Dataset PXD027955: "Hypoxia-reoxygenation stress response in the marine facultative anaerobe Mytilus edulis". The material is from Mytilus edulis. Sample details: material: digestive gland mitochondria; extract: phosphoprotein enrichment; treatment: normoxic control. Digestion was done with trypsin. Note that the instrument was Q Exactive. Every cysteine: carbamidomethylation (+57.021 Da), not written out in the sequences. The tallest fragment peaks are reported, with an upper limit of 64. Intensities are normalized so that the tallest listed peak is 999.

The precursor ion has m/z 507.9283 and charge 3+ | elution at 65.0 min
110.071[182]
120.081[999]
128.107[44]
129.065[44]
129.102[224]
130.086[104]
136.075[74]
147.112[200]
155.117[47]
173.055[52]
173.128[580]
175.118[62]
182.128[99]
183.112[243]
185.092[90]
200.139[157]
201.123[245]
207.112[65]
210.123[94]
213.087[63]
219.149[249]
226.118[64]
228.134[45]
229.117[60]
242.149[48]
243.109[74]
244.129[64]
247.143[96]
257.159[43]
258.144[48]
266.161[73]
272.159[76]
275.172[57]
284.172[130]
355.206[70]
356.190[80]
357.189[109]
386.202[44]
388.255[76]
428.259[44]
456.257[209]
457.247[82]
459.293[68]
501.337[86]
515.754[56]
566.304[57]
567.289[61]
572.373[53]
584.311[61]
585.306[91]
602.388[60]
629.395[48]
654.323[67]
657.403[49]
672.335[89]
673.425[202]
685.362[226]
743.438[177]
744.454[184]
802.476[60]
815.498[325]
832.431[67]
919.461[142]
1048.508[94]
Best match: QVFVESFTQTAHK (confidence 99%)
Modified residues: none | Theoretical neutral mass: 1520.7623 Da | Cleavages seen: 10 of 12 | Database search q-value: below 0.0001 | Order not shown by the fragments: Q1-V2, F3-V4
Ions assigned:
147.112	y1 +K
284.172	y2 +H
355.206	y3 +A
456.257	y4 +T
584.311	y5 +Q
685.362	y6 +T
832.431	y7 +F
919.461	y8 +S
1048.508	y9 +E
228.134	b2 +QV
129.102	y1-H2O
130.086	y1-NH3
266.161	y2-H2O
566.304	y5-H2O
567.289	y5-NH3
515.754	y9-H2O++
210.123	b2-H2O
357.189	b3-H2O
457.247	b4-NH3
585.306	b5-H2O
672.335	b6-H2O
200.139	a2
201.123	int VE-CO
219.149	int VF-CO
229.117	int VE
247.143	int VF
110.071	imm. H
120.081	imm. F